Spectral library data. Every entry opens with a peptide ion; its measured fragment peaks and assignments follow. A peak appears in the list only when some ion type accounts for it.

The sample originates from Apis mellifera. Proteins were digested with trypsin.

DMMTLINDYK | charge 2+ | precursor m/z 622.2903
86.099 76 Imm-L/I
104.054 24 Imm-M
129.105 12 y1-18
130.083 26 y1-17
136.074 24 Imm-Y
147.113 25 y1
219.081 100 a2
229.061 7 b2-18
247.074 45 b2
310.174 24 y2
425.209 8 y3
522.217 10 y4-17
539.237 52 y4
652.336 15 y5
765.406 19 y6
866.461 45 y7
997.494 14 y8
Match confidence: 99%

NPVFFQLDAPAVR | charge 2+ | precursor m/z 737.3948
70.066 62 Imm-P
72.082 38 Imm-V
120.081 48 Imm-F
169.133 45 internal-PV-28
175.124 22 y1
184.105 7 a2
195.080 18 b2-17
197.130 30 internal-PV
212.103 65 b2
276.136 9 internal-FQ
293.162 36 b3-18
294.144 91 b3-17
295.143 11 internal-FF
311.170 80 b3
345.217 9 y3
423.203 10 internal-FFQ
425.243 8 y4-17
441.219 25 b4-17
442.279 27 y4
458.246 27 b4
513.316 100 y5
536.292 7 internal-FFQL
588.294 15 b5-17
605.314 8 b5
628.344 69 y6
680.383 12 y12^2+
741.427 45 y7
852.443 8 y8-17
869.486 53 y8
1016.544 91 y9
1163.624 95 y10
1262.685 16 y11
Match confidence: 99%

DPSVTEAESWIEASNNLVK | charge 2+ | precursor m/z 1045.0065
86.098 11 Imm-L/I
129.103 11 y1-18
147.111 15 y1
185.091 10 a2
213.088 18 b2
246.189 15 y2
282.113 100 b3-18
300.125 43 b3
381.174 61 b4-18
385.216 9 internal-PSVT
399.182 12 b4
431.184 15 internal-TEAE
500.246 31 b5
514.256 9 internal-PSVTE
587.352 16 y5
629.290 24 b6
656.364 9 y6-18
674.382 25 y6
682.311 18 b7-18
695.366 11 y12^2+
700.309 21 b7
728.386 23 y7-17
745.424 33 y7
829.358 23 b8
874.465 32 y8
898.378 12 b9-18
916.369 46 b9
987.552 29 y9
1173.623 11 y10
1260.661 25 y11
1389.727 15 y12
1460.773 28 y13
1589.770 20 y14
1690.837 13 y15
Match confidence: 99%

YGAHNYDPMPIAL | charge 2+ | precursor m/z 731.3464
70.066 100 Imm-P
86.097 33 Imm-L/I
104.055 14 Imm-M
132.100 16 y1
136.075 9 Imm-Y
183.151 78 internal-PI-28
203.142 42 y2
211.146 47 internal-PI
282.179 27 internal-PIA
380.170 6 internal-GAHN
413.278 27 y4
429.185 7 b4
530.198 8 internal-HNYD
543.232 18 b5
573.745 8 b10^2+
641.355 6 y6
678.303 6 a6
706.294 12 b6
804.304 13 b7-17
821.323 36 b7
901.435 7 y8-18
918.380 20 b8
1049.405 57 b9
Match confidence: 99%

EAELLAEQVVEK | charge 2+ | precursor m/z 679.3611
72.081 8 Imm-V
86.097 99 Imm-L/I
101.070 13 Imm-Q
102.054 85 a1
129.101 8 y1-18
147.110 29 y1
173.091 41 a2
183.078 96 b2-18
185.127 13 internal-LA
201.086 94 b2
215.138 26 internal-EL-28
243.134 35 internal-EL
258.144 31 y2-18
276.152 9 y2
312.119 74 b3-18
329.142 16 internal-AEQ
330.133 66 b3
375.220 35 y3
415.216 10 a4
425.203 30 b4-18
427.253 8 internal-AELL
428.212 14 internal-AEQV
443.210 12 b4
456.243 11 internal-EQVV
474.288 21 y4
475.299 7 y4 13C
538.287 7 b5-18
602.352 17 y5
627.336 12 b6
731.388 42 y6
802.430 100 y7
915.514 68 y8
916.503 16 y8 13C
1028.587 15 y9
1157.626 7 y10
Match confidence: 99%

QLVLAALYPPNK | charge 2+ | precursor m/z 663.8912
72.083 14 Imm-V
86.097 40 Imm-L/I
101.071 10 a1
212.098 3 internal-PN
214.150 26 a2
215.158 3 a2 13C
224.139 25 b2-18
225.124 8 b2-17
242.147 23 b2
256.163 11 internal-LAA
261.159 11 y2
323.206 17 b3-18
324.191 12 b3-17
340.200 6 y3-18
341.215 18 b3
355.233 3 internal-VLAA
358.206 10 y3
419.227 3 internal-AALY
436.296 7 b4-18
437.274 15 b4-17
438.240 9 y4-17
455.263 100 y4
508.318 6 b5-17
579.352 6 b6-17
618.327 13 y5
619.340 7 y5 13C
654.887 4 precursor-18^2+
691.460 6 b7-18
731.383 7 y6
802.444 20 y7
873.484 19 y8
986.571 10 y9
1085.633 8 y10
Match confidence: 99%